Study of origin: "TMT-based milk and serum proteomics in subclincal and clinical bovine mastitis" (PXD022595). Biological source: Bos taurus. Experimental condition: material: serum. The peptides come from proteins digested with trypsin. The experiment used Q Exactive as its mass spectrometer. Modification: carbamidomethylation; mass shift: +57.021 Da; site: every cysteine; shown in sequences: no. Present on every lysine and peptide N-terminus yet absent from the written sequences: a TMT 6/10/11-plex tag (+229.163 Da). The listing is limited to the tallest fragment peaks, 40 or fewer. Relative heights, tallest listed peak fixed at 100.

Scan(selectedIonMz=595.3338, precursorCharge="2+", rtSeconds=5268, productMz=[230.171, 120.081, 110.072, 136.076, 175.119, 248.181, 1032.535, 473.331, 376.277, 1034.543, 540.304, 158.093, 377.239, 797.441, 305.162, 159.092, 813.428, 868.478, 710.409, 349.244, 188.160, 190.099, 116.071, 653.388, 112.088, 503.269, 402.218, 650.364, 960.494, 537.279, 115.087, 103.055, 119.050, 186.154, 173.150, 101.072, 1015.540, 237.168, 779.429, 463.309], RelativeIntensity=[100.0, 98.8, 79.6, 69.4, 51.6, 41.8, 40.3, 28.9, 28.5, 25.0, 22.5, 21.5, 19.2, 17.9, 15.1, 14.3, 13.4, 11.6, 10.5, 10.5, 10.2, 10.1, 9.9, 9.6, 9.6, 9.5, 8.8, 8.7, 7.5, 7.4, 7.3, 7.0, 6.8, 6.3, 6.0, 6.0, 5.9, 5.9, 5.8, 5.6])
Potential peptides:
1. FLYSQFR, probability 60%
2. FYLSQFR, probability 20%
Peak assignments for the leading candidate: 101.072 is Q immonium, 112.088 is R-NH3 immonium, 120.081 is F immonium, 136.076 is Y immonium, 158.093 is y1-NH3, 175.119 is y1, 230.171 is whole tag, 305.162 is y2-NH3, 349.244 is a1, 377.239 is b1, 537.279 is y4, 653.388 is b3, 813.428 is y6, 868.478 is b5, 1015.540 is b6